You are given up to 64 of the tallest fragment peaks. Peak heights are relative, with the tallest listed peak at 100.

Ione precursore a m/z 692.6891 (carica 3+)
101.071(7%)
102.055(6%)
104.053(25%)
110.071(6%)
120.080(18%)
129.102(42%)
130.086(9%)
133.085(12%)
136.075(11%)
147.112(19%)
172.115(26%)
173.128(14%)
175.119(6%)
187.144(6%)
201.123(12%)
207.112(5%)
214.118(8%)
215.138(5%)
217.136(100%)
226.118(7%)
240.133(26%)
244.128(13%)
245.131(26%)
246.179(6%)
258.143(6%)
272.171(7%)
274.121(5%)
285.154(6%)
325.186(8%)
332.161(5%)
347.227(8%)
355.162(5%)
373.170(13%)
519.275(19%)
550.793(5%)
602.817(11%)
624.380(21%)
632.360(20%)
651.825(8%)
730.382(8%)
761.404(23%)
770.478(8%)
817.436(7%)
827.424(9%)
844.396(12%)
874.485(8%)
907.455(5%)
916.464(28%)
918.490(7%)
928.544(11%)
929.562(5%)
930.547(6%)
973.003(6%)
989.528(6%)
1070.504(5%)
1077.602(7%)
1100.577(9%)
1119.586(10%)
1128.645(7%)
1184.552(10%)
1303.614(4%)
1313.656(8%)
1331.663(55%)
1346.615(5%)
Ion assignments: 147.112: y1, 246.179: y2, 347.227: y3, 519.275: y5, 632.360: y6, 761.404: y7, 874.485: y8, 1119.586: y11, 1331.663: y13, 730.382: y14++, 916.464: y18++, 973.003: y19++, 245.131: b2, 332.161: b3, 129.102: y1-H2O, 130.086: y1-NH3, 1313.656: y13-H2O, 907.455: y18-H2O++, 1184.552: b12-H2O, 217.136: a2, 173.128: int. LS-CO, 187.144: int. TI-CO, 201.123: int. LS, 215.138: int. TI, 226.118: int. SGV-H2O, 240.133: int. EK-H2O, 244.128: int. SGV, 258.143: int. EK, 373.170: int. SGVE, 102.055: imm E, 104.053: imm M
Shortlist:
- MLSGVEKPDSGTIELGDTVK, 99%
Error: -0.1 ppm | Share of listed intensity explained: 66% | From protein: Energy-dependent translational throttle protein EttA (ettA, Q9KU31) | Protein positions: 368-387 | Observed mass: 2075.045 Da | Order not shown by the fragments: G4-E6, P8-D9, S10-T12, G16-D17

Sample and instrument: Sample species: Vibrio cholerae O1 biovar El Tor str. N16961. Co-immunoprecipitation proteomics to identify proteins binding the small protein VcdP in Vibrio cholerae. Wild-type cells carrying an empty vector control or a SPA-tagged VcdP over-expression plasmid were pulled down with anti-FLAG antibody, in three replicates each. Conditions of this sample: material: cell lysate immunoprecipitate; genotype: wild type with SPA-tagged vcdP over-expression plasmid; treatment: anti-FLAG pull-down; medium: LB; time: mid-log phase. Peptides were generated by digestion with trypsin. Mass spectrometer Q Exactive Plus, fragmentation HCD.